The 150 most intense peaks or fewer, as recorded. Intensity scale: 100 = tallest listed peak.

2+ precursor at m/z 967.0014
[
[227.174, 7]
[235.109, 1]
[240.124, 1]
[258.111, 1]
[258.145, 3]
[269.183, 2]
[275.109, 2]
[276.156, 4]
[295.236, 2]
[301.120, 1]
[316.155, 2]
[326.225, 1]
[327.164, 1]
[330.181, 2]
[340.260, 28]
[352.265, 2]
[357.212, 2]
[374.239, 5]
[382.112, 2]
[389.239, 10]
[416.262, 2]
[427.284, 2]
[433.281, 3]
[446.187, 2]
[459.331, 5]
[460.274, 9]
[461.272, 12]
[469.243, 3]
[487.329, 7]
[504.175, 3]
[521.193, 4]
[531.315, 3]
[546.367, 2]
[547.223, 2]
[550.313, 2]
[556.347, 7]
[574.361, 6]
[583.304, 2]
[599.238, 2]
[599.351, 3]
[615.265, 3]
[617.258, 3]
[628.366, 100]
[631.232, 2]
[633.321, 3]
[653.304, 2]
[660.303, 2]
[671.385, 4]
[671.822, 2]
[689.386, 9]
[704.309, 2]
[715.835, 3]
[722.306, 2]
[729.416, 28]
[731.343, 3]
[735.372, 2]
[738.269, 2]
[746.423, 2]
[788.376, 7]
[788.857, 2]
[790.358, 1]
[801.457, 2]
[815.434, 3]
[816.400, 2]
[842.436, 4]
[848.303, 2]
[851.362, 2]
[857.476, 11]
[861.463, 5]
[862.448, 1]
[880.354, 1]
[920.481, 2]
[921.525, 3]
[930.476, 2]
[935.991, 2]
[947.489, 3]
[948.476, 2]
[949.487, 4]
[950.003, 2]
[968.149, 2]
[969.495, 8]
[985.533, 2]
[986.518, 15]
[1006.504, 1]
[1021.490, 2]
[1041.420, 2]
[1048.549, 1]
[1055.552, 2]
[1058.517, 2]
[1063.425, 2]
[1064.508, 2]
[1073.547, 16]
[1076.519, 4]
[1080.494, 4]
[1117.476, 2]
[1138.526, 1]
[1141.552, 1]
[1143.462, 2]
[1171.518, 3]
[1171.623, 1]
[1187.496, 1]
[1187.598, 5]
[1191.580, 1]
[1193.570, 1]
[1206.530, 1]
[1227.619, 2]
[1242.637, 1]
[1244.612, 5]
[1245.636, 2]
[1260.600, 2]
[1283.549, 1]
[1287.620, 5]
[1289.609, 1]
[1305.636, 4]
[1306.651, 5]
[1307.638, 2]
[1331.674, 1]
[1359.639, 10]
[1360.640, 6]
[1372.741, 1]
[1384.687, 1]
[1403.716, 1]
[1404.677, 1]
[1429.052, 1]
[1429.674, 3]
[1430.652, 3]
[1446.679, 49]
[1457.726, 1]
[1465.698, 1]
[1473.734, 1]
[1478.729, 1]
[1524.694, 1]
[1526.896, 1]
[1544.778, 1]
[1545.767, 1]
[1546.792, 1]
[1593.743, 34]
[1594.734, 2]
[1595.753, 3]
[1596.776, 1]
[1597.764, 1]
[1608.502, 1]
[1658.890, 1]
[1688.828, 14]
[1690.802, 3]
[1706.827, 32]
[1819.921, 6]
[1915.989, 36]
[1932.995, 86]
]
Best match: LLLFSDGNSQ[+0.9840]GATPAAIEK
Estimated confidence: 99%
Elemental formula: C85H137N21O30; Matched intensity: 70%; Source protein: Collagen alpha-1(VI) chain (COL6A1, P12109); Protein's organism: Homo sapiens; Neutral mass: 1931.988 Da; Order not fixed by the main ion series: G11-A12, E18-K19
Identified fragments: 276.156 = y2 | 389.239 = y3 | 460.274 = y4 | 531.315 = y5 | 628.366 = y6 | 729.416 = y7 | 857.476 = y9 | 986.518 = y10 | 1073.547 = y11 | 1187.598 = y12 | 1244.612 = y13 | 1359.639 = y14 | 1446.679 = y15 | 1593.743 = y16 | 1706.827 = y17 | 1819.921 = y18 | 227.174 = b2 | 340.260 = b3 | 487.329 = b4 | 574.361 = b5 | 689.386 = b6 | 947.489 = b9 | 1076.519 = b10 | 1305.636 = b13 | 1473.734 = b15 | 1544.778 = b16 | 258.145 = y2-H2O | 969.495 = y10-NH3 | 788.376 = y16-H2O^2 | 788.857 = y16-NH3^2 | 1688.828 = y17-H2O | 556.347 = b5-H2O | 671.385 = b6-H2O | 842.436 = b8-H2O | 1058.517 = b10-H2O | 1287.620 = b13-H2O | 1384.687 = b14-H2O | 459.331 = a4 | 546.367 = a5 | 1932.995 = prec | 235.109 = internal FS | 258.111 = internal Q[+0.9840]GA | 327.164 = internal GATP | 1360.640 = y14 isotope | 1594.734 = y16 isotope

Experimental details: The sample was taken from Homo sapiens. Proteins were digested with trypsin. Data were collected on timsTOF Pro. Multiply charged fragments may be listed at their singly charged m/z, since the data were charge-deconvoluted.